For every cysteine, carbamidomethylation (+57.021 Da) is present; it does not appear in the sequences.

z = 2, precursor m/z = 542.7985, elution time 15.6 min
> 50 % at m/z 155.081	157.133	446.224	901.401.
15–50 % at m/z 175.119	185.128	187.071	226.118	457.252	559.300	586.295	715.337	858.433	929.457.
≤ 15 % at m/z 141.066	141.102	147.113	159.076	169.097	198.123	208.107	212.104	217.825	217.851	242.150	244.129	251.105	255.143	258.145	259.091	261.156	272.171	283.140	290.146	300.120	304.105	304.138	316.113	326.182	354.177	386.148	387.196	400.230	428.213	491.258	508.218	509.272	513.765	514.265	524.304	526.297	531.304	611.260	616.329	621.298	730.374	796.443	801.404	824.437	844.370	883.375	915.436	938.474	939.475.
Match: RFSPAPPANK
ID confidence: 0.90
Alternatives: none
Mods: none
Chemical formula: C49H77N15O13
Calculated mass: 1083.5825 Da
Cleavages seen: 3 of 9
Species: Bos taurus
Identified fragments: 147.113 -> y1+, 261.156 -> y2+, 526.297 -> y5+, 559.300 -> b5+, 824.437 -> b8+, 938.474 -> b9+, 244.129 -> y2-NH3+, 509.272 -> y5-NH3+, 255.143 -> y5-NH3++, 531.304 -> a5+, 796.443 -> a8+, 939.475 -> b9+ M+1
Probably co-isolated: ALGEEEGGAPR, charge 2, m/z 543.26; its peaks: 175.119 -> y1+, 185.128 -> b2+, 242.150 -> b3+, 272.171 -> y2+, 400.230 -> y4+, 457.252 -> y5+, 586.295 -> y6+, 715.337 -> y7+, 901.401 -> y9+

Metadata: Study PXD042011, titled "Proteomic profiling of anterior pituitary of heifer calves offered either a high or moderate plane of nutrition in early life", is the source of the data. The sample is from Bos taurus. Conditions of this sample: material: anterior pituitary; time: 21 weeks of age. The protease used was trypsin. The peptide ions were fragmented by HCD; the mass spectrometer was Q Exactive HF.